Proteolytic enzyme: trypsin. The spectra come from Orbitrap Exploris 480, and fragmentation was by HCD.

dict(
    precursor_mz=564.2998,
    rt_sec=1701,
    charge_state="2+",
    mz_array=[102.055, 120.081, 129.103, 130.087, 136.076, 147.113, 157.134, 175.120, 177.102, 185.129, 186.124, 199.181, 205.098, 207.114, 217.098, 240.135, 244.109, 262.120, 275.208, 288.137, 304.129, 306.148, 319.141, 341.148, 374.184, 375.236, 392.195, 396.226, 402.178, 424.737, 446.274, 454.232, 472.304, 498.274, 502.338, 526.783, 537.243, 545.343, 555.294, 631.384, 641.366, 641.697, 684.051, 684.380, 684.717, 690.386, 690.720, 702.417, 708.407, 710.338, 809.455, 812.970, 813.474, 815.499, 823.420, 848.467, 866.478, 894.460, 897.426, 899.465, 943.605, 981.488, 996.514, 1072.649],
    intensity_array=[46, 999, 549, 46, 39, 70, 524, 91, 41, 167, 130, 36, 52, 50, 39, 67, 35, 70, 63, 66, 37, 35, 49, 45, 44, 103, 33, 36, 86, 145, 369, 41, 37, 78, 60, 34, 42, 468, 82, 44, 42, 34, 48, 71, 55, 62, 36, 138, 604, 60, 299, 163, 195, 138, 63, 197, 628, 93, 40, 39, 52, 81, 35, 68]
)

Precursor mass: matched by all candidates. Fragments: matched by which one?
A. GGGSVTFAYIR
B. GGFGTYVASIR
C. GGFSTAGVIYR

Chosen: B (GGFGTYVASIR). b and y ions that find a matching peak: 1 for A, 9 for B and 3 for C.

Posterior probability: 99%
Fragment ions: immonium F 120.081; immonium Y 136.076; y(1) 175.120; int. GF-CO 177.102; int. GF 205.098; b(3)-H2O 244.109; b(3) 262.120; int. FGT-H2O 288.137; int. FGT 306.148; b(4) 319.141; y(3) 375.236; y(7)-H2O++ 396.226; b(5)-H2O 402.178; y(8)-H2O++ 424.737; y(4) 446.274; y(9)-H2O++ 498.274; y(10)-H2O++ 526.783; y(5) 545.343; prec-H2O++ 555.294; y(6) 708.407; y(7) 809.455; y(8)-H2O 848.467; y(8) 866.478; y(9)-NH3 996.514
Likely co-fragmented peptide: ALEEGKPENIVEKIAEGAVKK, 4+, precursor 563.82. Ions: y(1) 147.113; b(2) 185.129; y(2) 275.208; y(5) 502.338; y(6) 631.384; y(7) 702.417; y(8) 815.499